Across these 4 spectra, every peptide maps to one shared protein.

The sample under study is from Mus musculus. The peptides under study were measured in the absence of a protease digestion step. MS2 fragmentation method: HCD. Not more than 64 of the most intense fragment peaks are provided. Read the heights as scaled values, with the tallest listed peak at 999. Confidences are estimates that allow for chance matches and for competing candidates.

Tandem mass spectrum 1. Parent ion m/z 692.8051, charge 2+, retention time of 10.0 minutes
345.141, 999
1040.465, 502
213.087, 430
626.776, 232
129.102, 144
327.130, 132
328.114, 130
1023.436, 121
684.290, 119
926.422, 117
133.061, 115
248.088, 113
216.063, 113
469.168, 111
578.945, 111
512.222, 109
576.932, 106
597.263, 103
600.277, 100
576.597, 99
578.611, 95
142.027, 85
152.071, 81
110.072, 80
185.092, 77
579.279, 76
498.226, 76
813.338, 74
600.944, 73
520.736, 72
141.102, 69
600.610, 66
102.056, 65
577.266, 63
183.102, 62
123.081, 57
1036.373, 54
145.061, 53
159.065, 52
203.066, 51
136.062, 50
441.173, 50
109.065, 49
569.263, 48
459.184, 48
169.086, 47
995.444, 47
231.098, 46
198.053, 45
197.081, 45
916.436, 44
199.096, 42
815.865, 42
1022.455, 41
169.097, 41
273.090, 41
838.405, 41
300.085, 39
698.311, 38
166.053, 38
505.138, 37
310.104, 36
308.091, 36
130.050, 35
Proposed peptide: SDEHKTDLNPDN, secure, 99%
Peak identities: 102.056 is immonium E | 110.072 is immonium H | 133.061 is y1 | 185.092 is internal-PD-CO | 203.066 is b2 | 213.087 is internal-PD | 248.088 is y2 | 327.130 is y3-H2O | 328.114 is y3-NH3 | 345.141 is y3 | 441.173 is y4-H2O | 459.184 is y4 | 469.168 is b4 | 512.222 is b9-NH3 2+ | 520.736 is b9 2+ | 569.263 is b10 2+ | 597.263 is b5 | 626.776 is b11 2+ | 684.290 is prec-NH3 2+ | 698.311 is b6 | 813.338 is b7 | 916.436 is y8 | 926.422 is b8 | 1022.455 is b9-H2O | 1023.436 is b9-NH3 | 1040.465 is b9

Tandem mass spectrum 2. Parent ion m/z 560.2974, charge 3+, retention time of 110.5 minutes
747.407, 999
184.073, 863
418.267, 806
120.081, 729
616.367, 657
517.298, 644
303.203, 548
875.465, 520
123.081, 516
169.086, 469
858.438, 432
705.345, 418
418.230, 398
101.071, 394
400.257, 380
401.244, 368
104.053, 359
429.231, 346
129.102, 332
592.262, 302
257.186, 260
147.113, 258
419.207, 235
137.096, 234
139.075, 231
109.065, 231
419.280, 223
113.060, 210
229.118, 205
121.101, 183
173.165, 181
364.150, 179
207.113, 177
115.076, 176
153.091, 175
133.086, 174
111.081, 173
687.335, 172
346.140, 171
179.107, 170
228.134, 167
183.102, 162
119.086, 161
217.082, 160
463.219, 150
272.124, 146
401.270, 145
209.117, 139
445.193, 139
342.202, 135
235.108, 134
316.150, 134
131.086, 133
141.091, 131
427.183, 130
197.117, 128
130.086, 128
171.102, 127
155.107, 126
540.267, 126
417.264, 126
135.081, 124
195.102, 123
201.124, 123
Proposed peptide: FSEVELVQMVVDGVK, secure, 99%
Peak identities: 101.071 is immonium Q | 104.053 is immonium M | 120.081 is immonium F | 129.102 is y1-H2O | 130.086 is y1-NH3 | 147.113 is y1 | 201.124 is internal-EV-CO | 207.113 is a2 | 217.082 is internal-SE | 228.134 is internal-VQ | 229.118 is internal-EV | 235.108 is b2 | 272.124 is internal-VDG | 303.203 is y3 | 316.150 is internal-SEV | 342.202 is internal-VEL | 346.140 is b3-H2O | 364.150 is b3 | 418.230 is y4 | 429.231 is y8-H2O 2+ | 445.193 is internal-SEVE | 463.219 is b4 | 517.298 is y5 | 592.262 is b5 | 616.367 is y6 | 687.335 is b6-H2O | 705.345 is b6 | 747.407 is y7 | 858.438 is y8-NH3 | 875.465 is y8

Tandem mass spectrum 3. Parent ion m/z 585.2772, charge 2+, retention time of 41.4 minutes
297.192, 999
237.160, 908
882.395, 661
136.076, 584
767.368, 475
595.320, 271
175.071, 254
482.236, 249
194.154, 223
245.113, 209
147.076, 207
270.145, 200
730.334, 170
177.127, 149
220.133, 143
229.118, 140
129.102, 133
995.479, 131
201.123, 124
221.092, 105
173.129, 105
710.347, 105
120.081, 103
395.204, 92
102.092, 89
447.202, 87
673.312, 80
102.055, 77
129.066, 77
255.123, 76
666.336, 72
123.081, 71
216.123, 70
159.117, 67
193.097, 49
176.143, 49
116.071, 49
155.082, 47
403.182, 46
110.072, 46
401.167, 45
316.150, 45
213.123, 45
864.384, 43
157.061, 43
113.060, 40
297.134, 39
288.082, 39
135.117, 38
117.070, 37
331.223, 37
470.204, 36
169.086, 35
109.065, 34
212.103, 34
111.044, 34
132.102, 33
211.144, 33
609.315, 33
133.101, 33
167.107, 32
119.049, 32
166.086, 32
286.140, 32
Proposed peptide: SSLDGDLSGRY, secure, 99%
Peak identities: 136.076 is immonium Y | 147.076 is a2 | 157.061 is b2-H2O | 175.071 is b2 | 270.145 is b3-H2O | 286.140 is internal-LDG | 288.082 is internal-DGD | 316.150 is internal-SLD | 395.204 is y3 | 401.167 is internal-LDGD | 403.182 is b4 | 482.236 is y4 | 595.320 is y5 | 710.347 is y6 | 767.368 is y7 | 864.384 is y8-H2O | 882.395 is y8 | 995.479 is y9

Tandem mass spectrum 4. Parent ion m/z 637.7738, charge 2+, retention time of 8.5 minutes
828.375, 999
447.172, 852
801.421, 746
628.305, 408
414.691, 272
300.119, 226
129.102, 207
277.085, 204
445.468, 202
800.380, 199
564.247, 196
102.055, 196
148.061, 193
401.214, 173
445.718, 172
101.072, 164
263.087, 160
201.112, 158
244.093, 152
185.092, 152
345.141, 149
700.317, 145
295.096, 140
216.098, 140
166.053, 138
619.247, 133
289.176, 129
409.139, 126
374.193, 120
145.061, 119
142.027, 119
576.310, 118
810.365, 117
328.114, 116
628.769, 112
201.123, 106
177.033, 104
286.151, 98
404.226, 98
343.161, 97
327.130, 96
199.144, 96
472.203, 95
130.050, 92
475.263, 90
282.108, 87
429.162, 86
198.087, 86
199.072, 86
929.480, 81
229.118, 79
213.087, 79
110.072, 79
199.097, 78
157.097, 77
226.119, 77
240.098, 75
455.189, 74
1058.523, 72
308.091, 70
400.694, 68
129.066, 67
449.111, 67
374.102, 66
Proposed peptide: ERHGGYQPSDE, secure, 99%
Peak identities: 101.072 is immonium Q | 102.055 is a1 | 110.072 is immonium H | 130.050 is y1-H2O | 148.061 is y1 | 263.087 is y2 | 282.108 is internal-PSD-H2O | 286.151 is b2 | 300.119 is internal-PSD | 414.691 is b7 2+ | 429.162 is y4-H2O | 447.172 is y4 | 564.247 is b10 2+ | 628.769 is prec-H2O 2+ | 700.317 is b6 | 800.380 is a7 | 810.365 is b7-H2O | 828.375 is b7

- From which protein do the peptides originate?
  Creatine kinase B-type (Ckb, Q04447).

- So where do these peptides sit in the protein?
  ERHGGYQPSDE (95-105), SDEHKTDLNPDN (103-114), SSLDGDLSGRY (163-173), FSEVELVQMVVDGVK (344-358).

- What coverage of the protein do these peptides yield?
  46 of 381 residues, which is 12%.